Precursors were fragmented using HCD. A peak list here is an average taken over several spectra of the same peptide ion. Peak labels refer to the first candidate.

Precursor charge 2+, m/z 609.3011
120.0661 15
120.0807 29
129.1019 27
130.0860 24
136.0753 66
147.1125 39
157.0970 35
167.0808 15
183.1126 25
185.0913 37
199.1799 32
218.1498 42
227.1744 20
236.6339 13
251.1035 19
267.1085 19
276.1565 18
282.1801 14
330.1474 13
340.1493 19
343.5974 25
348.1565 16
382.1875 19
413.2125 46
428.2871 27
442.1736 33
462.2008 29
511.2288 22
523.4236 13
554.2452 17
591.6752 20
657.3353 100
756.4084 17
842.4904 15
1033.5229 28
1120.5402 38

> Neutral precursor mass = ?
Using (m/z − 1.00728) × 2, the mass is 1216.588 Da.

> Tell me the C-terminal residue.
Residue: lysine (K).

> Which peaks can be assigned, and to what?
147.1125 [y1 +K], 276.1565 [y2 +E], 413.2125 [y3 +H], 657.3353 [y5 +PF], 756.4084 [y6 +V], 1033.5229 [y8 +YN], 1120.5402 [y9 +S], 185.0913 [b2 +PS], 348.1565 [b3 +Y], 462.2008 [b4 +N], 129.1019 [y1-H2O], 130.0860 [y1-NH3], 167.0808 [b2-H2O], 330.1474 [b3-H2O], 157.0970 [a2], 251.1035 [int(SY)], 267.1085 [int(HE)], 382.1875 [int(PFH)], 511.2288 [int(PFHE)], 120.0807 [F immonium], 136.0753 [Y immonium]

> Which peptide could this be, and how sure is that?
PSYNVPFHEK
Reliability: 99%
Next best: none found

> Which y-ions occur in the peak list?
y1, y2, y3, y5, y6, y8 and y9.

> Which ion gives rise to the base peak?
Identity of m/z 657.3353: y5 - the last 5 residues (PFHEK), charge 1+.